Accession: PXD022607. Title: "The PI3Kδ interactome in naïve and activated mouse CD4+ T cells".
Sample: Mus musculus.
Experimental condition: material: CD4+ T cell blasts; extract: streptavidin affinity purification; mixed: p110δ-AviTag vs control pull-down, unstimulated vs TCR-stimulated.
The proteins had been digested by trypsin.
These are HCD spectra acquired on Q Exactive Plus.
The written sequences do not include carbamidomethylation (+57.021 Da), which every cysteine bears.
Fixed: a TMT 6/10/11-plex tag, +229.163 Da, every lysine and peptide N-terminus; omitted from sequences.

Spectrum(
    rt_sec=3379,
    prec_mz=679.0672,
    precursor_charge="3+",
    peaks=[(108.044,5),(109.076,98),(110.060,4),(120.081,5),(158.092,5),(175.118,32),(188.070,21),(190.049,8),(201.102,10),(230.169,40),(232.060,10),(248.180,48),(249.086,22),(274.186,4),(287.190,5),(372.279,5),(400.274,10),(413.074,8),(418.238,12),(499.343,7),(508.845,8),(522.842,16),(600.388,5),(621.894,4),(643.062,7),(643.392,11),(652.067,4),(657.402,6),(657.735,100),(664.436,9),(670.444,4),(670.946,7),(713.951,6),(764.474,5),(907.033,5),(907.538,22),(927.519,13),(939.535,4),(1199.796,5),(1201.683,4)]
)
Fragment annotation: y1 = 175.12, y2 = 274.19, b1 = 287.19, b2 = 400.27, b3 = 499.34, b4 = 600.39, b6++ = 522.84, b8++ = 621.89, b10++ = 713.95, b11++ = 764.47, y1-NH3 = 158.09, y9-CH4SO = 927.52, a2 = 372.28, precursor-CH4SO+++ = 657.74, tag ion = 230.17
Ranking:
1. GLVTSKPTLATM[+15.9949]SVR (very strong, 99%)
Mods: oxidation on M12; Theoretical neutral mass: 2034.1913 Da; Bonds covered: 10 of 14; Protein: Nischarin (Nisch, Q80TM9); Location: 235-249; Neutral mass: 2034.180 Da; Residues the ladder does not order: S5-K6, P7-T8, L9-A10, M12-S13